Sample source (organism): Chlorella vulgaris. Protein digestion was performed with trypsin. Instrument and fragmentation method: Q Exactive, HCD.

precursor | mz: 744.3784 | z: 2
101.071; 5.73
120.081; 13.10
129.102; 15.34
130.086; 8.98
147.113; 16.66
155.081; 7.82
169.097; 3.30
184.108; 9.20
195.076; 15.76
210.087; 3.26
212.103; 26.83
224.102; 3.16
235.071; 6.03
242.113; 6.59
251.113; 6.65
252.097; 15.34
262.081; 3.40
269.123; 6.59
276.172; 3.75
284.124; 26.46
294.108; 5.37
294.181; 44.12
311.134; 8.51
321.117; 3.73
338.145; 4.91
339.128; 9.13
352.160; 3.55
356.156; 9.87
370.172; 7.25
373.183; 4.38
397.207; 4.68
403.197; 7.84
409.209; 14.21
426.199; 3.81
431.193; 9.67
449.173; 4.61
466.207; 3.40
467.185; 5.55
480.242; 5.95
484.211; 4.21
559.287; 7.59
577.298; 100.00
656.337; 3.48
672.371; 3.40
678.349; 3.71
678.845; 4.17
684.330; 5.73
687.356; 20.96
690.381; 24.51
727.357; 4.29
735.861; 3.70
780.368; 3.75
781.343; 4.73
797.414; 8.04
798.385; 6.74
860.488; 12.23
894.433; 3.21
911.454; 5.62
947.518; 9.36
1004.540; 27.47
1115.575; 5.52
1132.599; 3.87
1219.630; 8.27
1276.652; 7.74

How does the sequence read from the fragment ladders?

The precursor, m/z 744.3784 with charge state 2+, has neutral mass 1486.742 Da.

The y series goes from the C-terminus, and its starting value is water plus a proton (19.018):
y1 147.113: +128.095 = K
y2 294.181: +147.068 = F
y3 409.209: +115.028 = D
y4 480.242: +71.033 = A
y5 577.298: +97.056 = P
y6 690.381: +113.083 = L/I
y8 860.488: +170.107 = a gap, perhaps A + V, or G + L/I
y9 947.518: +87.030 = S
y10 1004.540: +57.022 = G
y11 1132.599: +128.059 = Q
y12 1219.630: +87.031 = S
y13 1276.652: +57.022 = G
Remainder from the last y ion to MH+: 211.10 = a gap, perhaps N + P

The b-ion series, read from the N-terminus, with a start of 1.007 (one proton):
b2 212.103: +211.096 = a gap, perhaps N + P
b3 269.123: +57.020 = G
b4 356.156: +87.033 = S
b5 484.211: +128.055 = Q
b? 911.454: +427.243 = a stretch that the mass alone does not identify

Sequence with mass gaps: <211.096>GSQGS<170.107>LPADFK. L is written for L/I.

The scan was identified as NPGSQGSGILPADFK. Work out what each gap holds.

NP accounts for the 211.096 gap (calc. 211.096).
GI accounts for the 170.107 gap (calc. 170.106).
Total: 1486.742 Da calculated, 1486.742 Da from the precursor.

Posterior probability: 99%
Matched peaks: 147.113 -> y1+; 294.181 -> y2+; 409.209 -> y3+; 480.242 -> y4+; 577.298 -> y5+; 690.381 -> y6+; 860.488 -> y8+; 947.518 -> y9+; 1004.540 -> y10+; 1132.599 -> y11+; 1219.630 -> y12+; 1276.652 -> y13+; 687.356 -> y14++; 212.103 -> b2+; 269.123 -> b3+; 356.156 -> b4+; 484.211 -> b5+; 911.454 -> b10+; 129.102 -> y1-H2O+; 130.086 -> y1-NH3+; 276.172 -> y2-H2O+; 559.287 -> y5-H2O+; 672.371 -> y6-H2O+; 1115.575 -> y11-NH3+; 678.349 -> y14-H2O++; 678.845 -> y14-NH3++; 195.076 -> b2-NH3+; 251.113 -> b3-H2O+; 252.097 -> b3-NH3+; 338.145 -> b4-H2O+; 339.128 -> b4-NH3+; 466.207 -> b5-H2O+; 467.185 -> b5-NH3+; 780.368 -> b9-H2O+; 781.343 -> b9-NH3+; 894.433 -> b10-NH3+; 184.108 -> a2+; 735.861 -> parent-NH3++; 155.081 -> PG internal; 169.097 -> PA internal; 224.102 -> PGS-H2O internal; 242.113 -> PGS internal; 284.124 -> PAD internal; 370.172 -> PGSQ internal; 397.207 -> LPAD internal; 431.193 -> PADF internal; 101.071 -> Q immonium; 120.081 -> F immonium